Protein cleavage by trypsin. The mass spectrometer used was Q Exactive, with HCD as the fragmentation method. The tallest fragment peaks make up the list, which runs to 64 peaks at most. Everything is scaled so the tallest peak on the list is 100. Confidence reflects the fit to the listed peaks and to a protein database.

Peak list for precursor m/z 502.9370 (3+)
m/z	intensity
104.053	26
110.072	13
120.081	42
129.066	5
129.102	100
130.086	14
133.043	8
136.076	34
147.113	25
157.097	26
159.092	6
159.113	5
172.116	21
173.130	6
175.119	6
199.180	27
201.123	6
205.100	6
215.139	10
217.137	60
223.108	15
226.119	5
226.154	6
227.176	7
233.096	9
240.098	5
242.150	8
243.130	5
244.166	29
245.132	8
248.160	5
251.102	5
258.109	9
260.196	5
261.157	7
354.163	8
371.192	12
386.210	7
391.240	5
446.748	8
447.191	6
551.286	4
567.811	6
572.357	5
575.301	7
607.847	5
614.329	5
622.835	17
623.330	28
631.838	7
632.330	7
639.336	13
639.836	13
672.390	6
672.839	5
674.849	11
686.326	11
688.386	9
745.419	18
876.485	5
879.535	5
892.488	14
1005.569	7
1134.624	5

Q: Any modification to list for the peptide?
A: None to report.

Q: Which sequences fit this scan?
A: MLQELFGGKELNK
Chance of being right: 99%

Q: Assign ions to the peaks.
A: {"immonium M": 104.053, "immonium F": 120.081, "y1-H2O": 129.102, "y1-NH3": 130.086, "y1": 147.113, "a2": 217.137, "b2": 245.132, "y2": 261.157, "internal LQE": 371.192, "y8^2+": 446.748, "y10^2+": 567.811, "y11-H2O^2+": 622.835, "y11-NH3^2+": 623.330, "y11^2+": 631.838, "y7": 745.419, "y8": 892.488, "y9": 1005.569, "y10": 1134.624}

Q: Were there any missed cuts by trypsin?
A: n = 1; after K9.

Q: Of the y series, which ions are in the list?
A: y1, y2, y7, y8, y9, y10 and y11.